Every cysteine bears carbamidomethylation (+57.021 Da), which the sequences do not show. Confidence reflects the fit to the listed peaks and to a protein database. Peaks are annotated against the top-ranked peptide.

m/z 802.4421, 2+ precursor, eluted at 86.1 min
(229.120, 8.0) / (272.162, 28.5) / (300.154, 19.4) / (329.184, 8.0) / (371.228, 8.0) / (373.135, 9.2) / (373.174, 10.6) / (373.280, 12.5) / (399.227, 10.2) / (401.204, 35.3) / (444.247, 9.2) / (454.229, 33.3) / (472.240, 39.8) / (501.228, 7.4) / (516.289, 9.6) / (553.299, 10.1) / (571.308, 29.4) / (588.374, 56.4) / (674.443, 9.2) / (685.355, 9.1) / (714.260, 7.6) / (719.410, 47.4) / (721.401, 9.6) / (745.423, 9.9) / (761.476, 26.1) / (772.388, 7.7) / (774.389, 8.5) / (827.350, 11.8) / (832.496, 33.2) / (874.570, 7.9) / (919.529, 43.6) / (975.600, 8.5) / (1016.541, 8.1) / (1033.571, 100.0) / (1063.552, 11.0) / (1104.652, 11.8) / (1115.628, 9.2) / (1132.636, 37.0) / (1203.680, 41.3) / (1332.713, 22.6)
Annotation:
- int. VE, 229.120
- b(3), 272.162
- int. AVE, 300.154
- int. SQL, 329.184
- y(3), 373.280
- int. VEAV, 399.227
- b(4), 401.204
- a(5), 444.247
- b(5)-H2O, 454.229
- b(5), 472.240
- b(6)-H2O, 553.299
- b(6), 571.308
- y(5), 588.374
- b(7), 685.355
- y(6), 719.410
- b(8), 772.388
- y(7), 832.496
- y(8), 919.529
- y(9)-NH3, 1016.541
- y(9), 1033.571
- y(10)-NH3, 1115.628
- y(10), 1132.636
- y(11), 1203.680
- y(12), 1332.713
Leading candidate: TAVEAVNSLMSQLIK (0.99)
Elemental formula: C69H122N18O23S | Backbone bonds with an ion: 9 of 14 | Order taken from the database: T1-V3, S11-Q12, L13-K15

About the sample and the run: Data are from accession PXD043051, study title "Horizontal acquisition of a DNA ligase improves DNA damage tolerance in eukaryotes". The sample was prepared from Adineta vaga. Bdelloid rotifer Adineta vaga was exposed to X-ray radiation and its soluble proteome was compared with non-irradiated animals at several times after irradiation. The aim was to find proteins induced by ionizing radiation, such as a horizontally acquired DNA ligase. Recorded for this sample: material: whole animal soluble protein extract. Proteins were digested with trypsin. Spectra from timsTOF Pro.